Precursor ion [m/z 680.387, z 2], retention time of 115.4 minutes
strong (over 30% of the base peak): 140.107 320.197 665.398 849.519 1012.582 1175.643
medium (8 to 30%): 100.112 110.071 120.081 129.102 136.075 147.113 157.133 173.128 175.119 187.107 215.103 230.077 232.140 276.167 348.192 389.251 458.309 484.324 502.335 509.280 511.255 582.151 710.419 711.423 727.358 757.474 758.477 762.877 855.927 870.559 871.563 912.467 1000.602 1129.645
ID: K(+56.03)YYK(+56.03)YILTR
Estimated confidence: 85%
Other possibilities: (+56.03)-KYYK(+56.03)YILTR (confidence 5%)
Too few site-determining ions to place the modification firmly.
Modified residues: propionylation on K1 and propionylation on K4 | Chemical formula: C67H102N14O16 | Neutral mass: 1358.759 Da
Ion assignments (top candidate): immonium Y 136.075, a1 157.133, y1 175.119, y2 276.167, a2 320.197, b2 348.192, y3 389.251, y4-H2O 484.324, y4 502.335, b3 511.255, y5 665.398, y6 849.519, y7 1012.582, y8 1175.643

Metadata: The study covers Escherichia coli and Homo sapiens. Experimental condition: strain: A549; material: cells; treatment: 4% formaldehyde fixation; dose: 1 mM labeling reagent; time: 30 min labeling; medium: Ham's F-12K with 10% FBS. Digestion was done with trypsin. Instrument used: Orbitrap Eclipse. Fragmentation used: HCD.